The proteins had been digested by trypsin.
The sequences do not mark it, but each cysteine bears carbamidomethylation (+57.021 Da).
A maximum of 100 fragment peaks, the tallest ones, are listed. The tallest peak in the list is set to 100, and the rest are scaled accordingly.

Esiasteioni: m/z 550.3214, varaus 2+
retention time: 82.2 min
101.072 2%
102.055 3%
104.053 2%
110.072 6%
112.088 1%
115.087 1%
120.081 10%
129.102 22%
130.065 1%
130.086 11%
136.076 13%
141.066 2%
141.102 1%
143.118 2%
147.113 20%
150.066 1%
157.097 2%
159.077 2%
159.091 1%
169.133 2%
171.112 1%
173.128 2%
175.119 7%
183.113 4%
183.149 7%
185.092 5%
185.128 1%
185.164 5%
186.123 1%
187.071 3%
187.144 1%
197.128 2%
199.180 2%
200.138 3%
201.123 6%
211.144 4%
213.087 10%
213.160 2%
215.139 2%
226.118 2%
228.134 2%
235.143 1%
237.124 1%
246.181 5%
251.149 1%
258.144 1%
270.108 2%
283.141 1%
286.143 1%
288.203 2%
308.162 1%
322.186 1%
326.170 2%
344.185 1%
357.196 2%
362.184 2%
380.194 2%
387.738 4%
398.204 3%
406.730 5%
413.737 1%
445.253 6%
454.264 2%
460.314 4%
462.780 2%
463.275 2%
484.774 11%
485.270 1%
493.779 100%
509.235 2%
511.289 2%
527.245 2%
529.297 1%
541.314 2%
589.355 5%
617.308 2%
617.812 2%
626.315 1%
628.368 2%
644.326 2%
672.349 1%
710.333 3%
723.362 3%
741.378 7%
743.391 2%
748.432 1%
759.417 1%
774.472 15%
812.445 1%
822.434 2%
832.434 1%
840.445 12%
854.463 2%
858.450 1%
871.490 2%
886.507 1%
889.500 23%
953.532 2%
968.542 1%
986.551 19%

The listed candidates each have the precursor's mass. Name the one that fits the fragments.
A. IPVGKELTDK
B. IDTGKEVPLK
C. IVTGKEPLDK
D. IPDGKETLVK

D fits best.

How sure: 99%
Fragment annotation: 102.06: imm E | 129.10: y1-H2O | 130.09: y1-NH3 | 147.11: y1 | 183.15: a2 | 185.09: internal-PD-CO | 185.16: internal-LV-CO | 186.12: internal-GK | 187.14: internal-TL-CO | 197.13: internal-TL-H2O | 211.14: b2 | 213.09: internal-PD | 213.16: internal-LV | 215.14: internal-TL | 246.18: y2 | 258.14: internal-KE | 270.11: internal-PDG | 308.16: b3-H2O | 326.17: b3 | 362.18: b7-H2O++ | 387.74: y7++ | 398.20: internal-PDGK | 445.25: y8++ | 460.31: y4 | 484.77: y9-H2O++ | 485.27: y9-NH3++ | 493.78: y9++ | 511.29: b5 | 527.25: internal-PDGKE | 541.31: precursor-H2O++ | 589.36: y5 | 723.36: b7-H2O | 741.38: b7 | 774.47: y7 | 854.46: b8 | 871.49: y8-H2O | 889.50: y8 | 953.53: b9 | 968.54: y9-H2O | 986.55: y9